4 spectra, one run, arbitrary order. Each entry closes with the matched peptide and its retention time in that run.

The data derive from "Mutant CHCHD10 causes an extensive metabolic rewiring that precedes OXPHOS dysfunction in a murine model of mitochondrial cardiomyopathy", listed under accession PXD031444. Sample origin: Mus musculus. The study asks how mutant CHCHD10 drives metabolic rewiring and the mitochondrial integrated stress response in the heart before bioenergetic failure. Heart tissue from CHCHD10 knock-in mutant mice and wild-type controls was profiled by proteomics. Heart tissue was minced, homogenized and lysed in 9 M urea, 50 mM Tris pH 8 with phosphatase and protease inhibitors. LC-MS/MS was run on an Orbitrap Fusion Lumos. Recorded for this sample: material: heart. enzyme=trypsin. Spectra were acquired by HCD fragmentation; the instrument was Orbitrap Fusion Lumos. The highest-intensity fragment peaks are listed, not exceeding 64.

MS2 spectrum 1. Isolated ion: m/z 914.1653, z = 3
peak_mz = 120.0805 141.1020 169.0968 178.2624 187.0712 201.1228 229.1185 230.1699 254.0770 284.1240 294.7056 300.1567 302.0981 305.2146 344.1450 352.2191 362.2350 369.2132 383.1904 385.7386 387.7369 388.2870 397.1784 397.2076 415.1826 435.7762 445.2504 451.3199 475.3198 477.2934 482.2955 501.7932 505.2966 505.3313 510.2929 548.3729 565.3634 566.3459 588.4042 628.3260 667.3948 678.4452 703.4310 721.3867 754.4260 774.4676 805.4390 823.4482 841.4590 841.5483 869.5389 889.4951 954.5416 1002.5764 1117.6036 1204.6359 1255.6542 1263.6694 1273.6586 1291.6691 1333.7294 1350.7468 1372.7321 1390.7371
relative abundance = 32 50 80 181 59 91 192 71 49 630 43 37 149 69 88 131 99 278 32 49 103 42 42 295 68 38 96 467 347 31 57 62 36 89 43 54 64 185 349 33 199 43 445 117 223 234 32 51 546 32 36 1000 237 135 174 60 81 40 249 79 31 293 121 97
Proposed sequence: [TMTpro]-GILDADLDSSVPADIISSTDK[TMTpro]
Confidence: very strong, 99%
Other candidates: none close
Annotated peaks: 451.3199 y1 | 566.3459 y2 | 667.3948 y3 | 754.4260 y4 | 841.4590 y5 | 954.5416 y6 | 1350.7468 y10 | 362.2350 b1 | 475.3198 b2 | 588.4042 b3 | 703.4310 b4 | 774.4676 b5 | 889.4951 b6 | 1002.5764 b7 | 1117.6036 b8 | 1204.6359 b9 | 1291.6691 b10 | 1390.7371 b11 | 823.4482 y5-H2O | 1273.6586 b10-H2O | 1372.7321 b11-H2O | 1263.6694 a10 | 141.1020 int(PA-CO) | 169.0968 int(PA) | 187.0712 int(DA) | 201.1228 int(IS) | 229.1185 int(LD) | 284.1240 int(PAD) | 300.1567 int(LDA) | 302.0981 int(DAD) | 344.1450 int(DLD) | 383.1904 int(VPAD) | 397.2076 int(PADI) | 415.1826 int(LDAD) | 510.2929 int(PADII) | 305.2146 whole tag
RT (min): 95.1

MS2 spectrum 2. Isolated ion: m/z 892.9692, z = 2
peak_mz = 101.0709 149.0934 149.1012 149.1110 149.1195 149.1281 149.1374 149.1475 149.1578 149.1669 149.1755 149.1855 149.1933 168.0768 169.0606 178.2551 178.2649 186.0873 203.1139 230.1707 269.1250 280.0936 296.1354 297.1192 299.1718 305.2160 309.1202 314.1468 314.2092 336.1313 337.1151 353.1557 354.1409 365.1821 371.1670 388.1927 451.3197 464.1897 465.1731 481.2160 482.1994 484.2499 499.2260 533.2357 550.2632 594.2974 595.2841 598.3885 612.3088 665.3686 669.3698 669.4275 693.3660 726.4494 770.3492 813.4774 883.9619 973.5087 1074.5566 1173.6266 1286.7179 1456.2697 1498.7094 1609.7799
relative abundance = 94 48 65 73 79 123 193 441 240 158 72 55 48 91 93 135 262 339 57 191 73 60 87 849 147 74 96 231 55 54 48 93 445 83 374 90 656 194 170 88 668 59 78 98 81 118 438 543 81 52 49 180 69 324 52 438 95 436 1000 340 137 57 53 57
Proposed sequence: QGQGQLVTC[Carbamidomethyl]SGAFK[TMTpro]
Confidence: very strong, 99%
Other candidates: none close
Annotated peaks: 451.3197 y1 | 598.3885 y2 | 669.4275 y3 | 726.4494 y4 | 813.4774 y5 | 973.5087 y6 | 1074.5566 y7 | 1173.6266 y8 | 1286.7179 y9 | 186.0873 b2 | 314.1468 b3 | 371.1670 b4 | 499.2260 b5 | 612.3088 b6 | 168.0768 b2-H2O | 169.0606 b2-NH3 | 296.1354 b3-H2O | 297.1192 b3-NH3 | 353.1557 b4-H2O | 354.1409 b4-NH3 | 481.2160 b5-H2O | 482.1994 b5-NH3 | 594.2974 b6-H2O | 595.2841 b6-NH3 | 693.3660 b7-H2O | 101.0709 a1 | 883.9619 precursor-H2O²⁺ | 299.1718 int(GQL) | 314.2092 int(LVT) | 305.2160 whole tag
RT (min): 41.2

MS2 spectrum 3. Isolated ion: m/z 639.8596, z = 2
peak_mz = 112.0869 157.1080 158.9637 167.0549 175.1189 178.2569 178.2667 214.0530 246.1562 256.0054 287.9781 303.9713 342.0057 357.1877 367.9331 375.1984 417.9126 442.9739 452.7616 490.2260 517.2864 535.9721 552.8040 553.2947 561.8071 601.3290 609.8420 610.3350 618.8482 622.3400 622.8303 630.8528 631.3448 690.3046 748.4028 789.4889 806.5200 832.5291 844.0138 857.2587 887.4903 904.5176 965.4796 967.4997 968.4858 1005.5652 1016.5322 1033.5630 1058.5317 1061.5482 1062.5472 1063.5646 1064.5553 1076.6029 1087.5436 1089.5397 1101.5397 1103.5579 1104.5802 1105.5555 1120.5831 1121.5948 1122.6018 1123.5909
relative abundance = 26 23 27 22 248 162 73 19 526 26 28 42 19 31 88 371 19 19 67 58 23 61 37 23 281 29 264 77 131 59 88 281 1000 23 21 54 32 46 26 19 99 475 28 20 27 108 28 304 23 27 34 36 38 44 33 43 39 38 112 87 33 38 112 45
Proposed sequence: RK[TMTpro]AEDEAR
Confidence: very strong, 99%
Other candidates: none close
Annotated peaks: 175.1189 y1 | 246.1562 y2 | 375.1984 y3 | 490.2260 y4 | 690.3046 y6 | 1122.6018 y7 | 561.8071 y7²⁺ | 789.4889 b4 | 904.5176 b5 | 452.7616 b5²⁺ | 1033.5630 b6 | 517.2864 b6²⁺ | 552.8040 b7²⁺ | 157.1080 y1-H2O | 357.1877 y3-H2O | 553.2947 y7-NH3²⁺ | 887.4903 b5-NH3 | 1016.5322 b6-NH3 | 1005.5652 a6 | 630.8528 precursor-H2O²⁺ | 631.3448 precursor-NH3²⁺ | 112.0869 R-NH3 immonium
RT (min): 8.6

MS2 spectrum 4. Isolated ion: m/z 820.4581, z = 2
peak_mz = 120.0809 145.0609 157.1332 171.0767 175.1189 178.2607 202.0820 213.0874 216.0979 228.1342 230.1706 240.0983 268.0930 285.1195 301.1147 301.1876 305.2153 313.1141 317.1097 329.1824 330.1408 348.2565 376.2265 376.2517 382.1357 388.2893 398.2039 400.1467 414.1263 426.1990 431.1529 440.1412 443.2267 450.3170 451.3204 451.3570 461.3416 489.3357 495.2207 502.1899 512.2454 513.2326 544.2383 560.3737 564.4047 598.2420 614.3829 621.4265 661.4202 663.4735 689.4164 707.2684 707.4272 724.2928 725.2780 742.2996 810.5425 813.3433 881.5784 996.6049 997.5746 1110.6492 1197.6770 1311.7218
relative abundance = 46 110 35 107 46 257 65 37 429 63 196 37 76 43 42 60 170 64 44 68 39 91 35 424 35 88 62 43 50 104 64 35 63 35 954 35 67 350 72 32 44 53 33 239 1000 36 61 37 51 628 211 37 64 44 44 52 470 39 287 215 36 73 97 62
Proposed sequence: SGALNSNDAFVLK[TMTpro]
Confidence: strong, 90%
Other candidates: none close
Annotated peaks: 451.3204 y1 | 564.4047 y2 | 663.4735 y3 | 810.5425 y4 | 881.5784 y5 | 996.6049 y6 | 1110.6492 y7 | 1197.6770 y8 | 1311.7218 y9 | 145.0609 b2 | 216.0979 b3 | 329.1824 b4 | 443.2267 b5 | 426.1990 b5-NH3 | 512.2454 b6-H2O | 513.2326 b6-NH3 | 742.2996 b8-NH3 | 813.3433 b9-NH3 | 301.1876 a4 | 202.0820 int(NS) | 228.1342 int(LN) | 301.1147 int(NDA) | 317.1097 int(SND) | 431.1529 int(NSND) | 120.0809 F immonium | 305.2153 whole tag
RT (min): 58.0